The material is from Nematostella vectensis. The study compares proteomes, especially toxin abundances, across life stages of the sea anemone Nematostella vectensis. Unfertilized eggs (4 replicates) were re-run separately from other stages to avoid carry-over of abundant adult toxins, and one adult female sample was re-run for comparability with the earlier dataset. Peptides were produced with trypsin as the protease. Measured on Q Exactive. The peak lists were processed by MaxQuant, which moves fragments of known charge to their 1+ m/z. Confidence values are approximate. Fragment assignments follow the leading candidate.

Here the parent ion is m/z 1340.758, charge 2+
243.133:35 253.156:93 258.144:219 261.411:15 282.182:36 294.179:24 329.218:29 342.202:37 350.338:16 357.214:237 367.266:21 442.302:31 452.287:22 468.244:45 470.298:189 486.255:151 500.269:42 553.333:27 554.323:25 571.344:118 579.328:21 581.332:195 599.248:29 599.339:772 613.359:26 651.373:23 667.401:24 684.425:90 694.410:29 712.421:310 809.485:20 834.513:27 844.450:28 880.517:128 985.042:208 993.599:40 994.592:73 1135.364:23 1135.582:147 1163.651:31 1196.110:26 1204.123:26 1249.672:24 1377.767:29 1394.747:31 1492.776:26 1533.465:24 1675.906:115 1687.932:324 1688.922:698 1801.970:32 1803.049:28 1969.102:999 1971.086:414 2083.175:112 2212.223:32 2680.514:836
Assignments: 243.133 -> int IE, 258.144 -> b3+, 282.182 -> int IPA, 294.179 -> y2+, 329.218 -> a4+, 342.202 -> int VIE, 357.214 -> b4+, 442.302 -> a5+, 452.287 -> b5-H2O+, 470.298 -> b5+, 553.333 -> int PVDKL, 571.344 -> a6+, 579.328 -> y4+, 581.332 -> b6-H2O+, 599.339 -> b6+, 684.425 -> a7+, 694.410 -> b7-H2O+, 712.421 -> b7+, 809.485 -> b8+, 844.450 -> y14++, 880.517 -> b9+, 985.042 -> y17++, 993.599 -> b10+, 1135.582 -> y9+, 1687.932 -> y14+, 1969.102 -> y17+, 2680.514 -> precursor+
Likeliest peptide: SGIVIEIPAIPVDKLPTTWAWVFK (90%)
Formula: C131H202N28O32
Intensity explained: 69%
Precursor neutral mass: 2679.501 Da